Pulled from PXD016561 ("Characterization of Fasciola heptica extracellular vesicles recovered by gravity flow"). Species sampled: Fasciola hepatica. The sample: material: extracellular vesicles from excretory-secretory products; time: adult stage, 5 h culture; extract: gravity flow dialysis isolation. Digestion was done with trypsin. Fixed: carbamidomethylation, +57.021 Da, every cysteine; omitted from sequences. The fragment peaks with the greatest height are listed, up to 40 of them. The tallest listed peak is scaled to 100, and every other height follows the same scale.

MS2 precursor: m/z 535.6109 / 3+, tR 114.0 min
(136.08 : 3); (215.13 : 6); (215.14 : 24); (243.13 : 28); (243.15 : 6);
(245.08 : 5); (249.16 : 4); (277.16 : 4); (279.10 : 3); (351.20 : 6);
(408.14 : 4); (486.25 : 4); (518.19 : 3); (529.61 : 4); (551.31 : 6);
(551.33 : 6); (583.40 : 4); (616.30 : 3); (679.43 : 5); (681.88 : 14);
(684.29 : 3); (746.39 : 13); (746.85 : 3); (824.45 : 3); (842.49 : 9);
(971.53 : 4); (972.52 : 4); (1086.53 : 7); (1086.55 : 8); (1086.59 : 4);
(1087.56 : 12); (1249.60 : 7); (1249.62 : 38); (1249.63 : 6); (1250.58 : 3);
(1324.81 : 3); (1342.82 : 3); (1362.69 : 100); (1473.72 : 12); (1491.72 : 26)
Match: LEIYDEYKSLFGK, 99%
PTMs: none
Elemental formula: C76H113N15O23
Calculated mass: 1603.8134 Da
Precursor error: -1.6 ppm
Share of listed intensity explained: 62%
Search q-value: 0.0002
From protein: Annexin (D915_000997, A0A4E0S3V8)
Position in protein: 64-76
Species: Fasciola hepatica
Order not fixed by the main ion series: Y7-K8, S9-L10, F11-K13
What each peak is: [(1362.69, "y11"), (243.13, "b2"), (1491.72, "y12"), (215.14, "a2"), (1473.72, "y12-H2O"), (842.49, "y7"), (1086.55, "y9"), (1249.60, "y10"), (551.33, "y5"), (351.20, "y3"), (277.16, "int. IY"), (408.14, "int. YDE"), (971.53, "y8"), (249.16, "int. IY-CO"), (529.61, "precursor-H2O³⁺"), (136.08, "immonium Y"), (616.30, "b5-H2O"), (279.10, "int. YD")]